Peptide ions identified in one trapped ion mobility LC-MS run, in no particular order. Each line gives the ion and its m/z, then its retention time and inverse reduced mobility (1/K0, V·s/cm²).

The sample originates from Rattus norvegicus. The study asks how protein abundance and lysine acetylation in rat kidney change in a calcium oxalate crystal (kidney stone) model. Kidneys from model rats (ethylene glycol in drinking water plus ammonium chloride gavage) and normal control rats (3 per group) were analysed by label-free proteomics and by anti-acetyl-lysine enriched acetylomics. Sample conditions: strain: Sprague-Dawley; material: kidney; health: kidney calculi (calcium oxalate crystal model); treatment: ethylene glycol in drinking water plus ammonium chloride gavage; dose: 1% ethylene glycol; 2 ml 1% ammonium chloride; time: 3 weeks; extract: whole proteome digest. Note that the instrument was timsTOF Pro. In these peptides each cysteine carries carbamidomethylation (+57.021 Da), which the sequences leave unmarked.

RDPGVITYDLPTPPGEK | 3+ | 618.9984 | 49.6 min | 0.925
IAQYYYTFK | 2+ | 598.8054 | 43.6 min | 0.942
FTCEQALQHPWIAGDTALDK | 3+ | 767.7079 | 57.0 min | 1.012
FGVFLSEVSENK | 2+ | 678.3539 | 59.8 min | 1.000
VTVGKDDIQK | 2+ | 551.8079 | 9.9 min | 0.912
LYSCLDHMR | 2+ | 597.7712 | 23.6 min | 0.941
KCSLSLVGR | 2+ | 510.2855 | 19.4 min | 0.877
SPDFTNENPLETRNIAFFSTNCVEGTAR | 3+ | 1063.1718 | 72.8 min | 1.106
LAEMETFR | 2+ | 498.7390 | 31.4 min | 0.852
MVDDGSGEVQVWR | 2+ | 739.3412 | 40.7 min | 1.000
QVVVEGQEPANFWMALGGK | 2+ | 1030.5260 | 82.5 min | 1.207
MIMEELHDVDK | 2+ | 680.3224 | 36.9 min | 1.006
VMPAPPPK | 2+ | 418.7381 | 14.2 min | 0.840
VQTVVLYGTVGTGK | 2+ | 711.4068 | 44.3 min | 1.080
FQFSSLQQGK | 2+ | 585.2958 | 38.5 min | 0.928
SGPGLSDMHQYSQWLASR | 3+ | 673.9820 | 59.2 min | 0.878
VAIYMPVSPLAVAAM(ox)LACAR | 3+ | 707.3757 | 84.2 min | 1.021
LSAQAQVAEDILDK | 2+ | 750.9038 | 55.8 min | 1.038
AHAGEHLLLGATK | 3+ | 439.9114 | 17.1 min | 0.827
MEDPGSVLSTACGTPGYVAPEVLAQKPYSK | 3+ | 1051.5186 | 67.8 min | 1.131
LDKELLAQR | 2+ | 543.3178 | 19.6 min | 0.917
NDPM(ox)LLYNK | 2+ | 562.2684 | 30.1 min | 0.890
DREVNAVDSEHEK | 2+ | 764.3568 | 7.6 min | 1.012
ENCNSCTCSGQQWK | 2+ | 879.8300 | 10.6 min | 1.094
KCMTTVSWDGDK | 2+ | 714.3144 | 21.7 min | 0.992
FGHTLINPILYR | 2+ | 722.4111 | 59.5 min | 1.041
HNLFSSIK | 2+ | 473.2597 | 26.9 min | 0.874
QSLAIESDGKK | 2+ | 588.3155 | 10.9 min | 0.949
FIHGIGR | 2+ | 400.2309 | 16.2 min | 0.801
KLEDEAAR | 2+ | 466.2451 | 6.7 min | 0.829
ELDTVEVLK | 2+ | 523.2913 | 41.3 min | 0.869
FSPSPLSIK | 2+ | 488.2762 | 42.8 min | 0.836
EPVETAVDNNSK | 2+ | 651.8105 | 9.6 min | 0.969
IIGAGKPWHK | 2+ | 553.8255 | 12.1 min | 0.925
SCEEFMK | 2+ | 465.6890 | 16.1 min | 0.852
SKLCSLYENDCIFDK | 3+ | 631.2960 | 47.3 min | 0.853
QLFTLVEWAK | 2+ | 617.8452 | 77.7 min | 0.948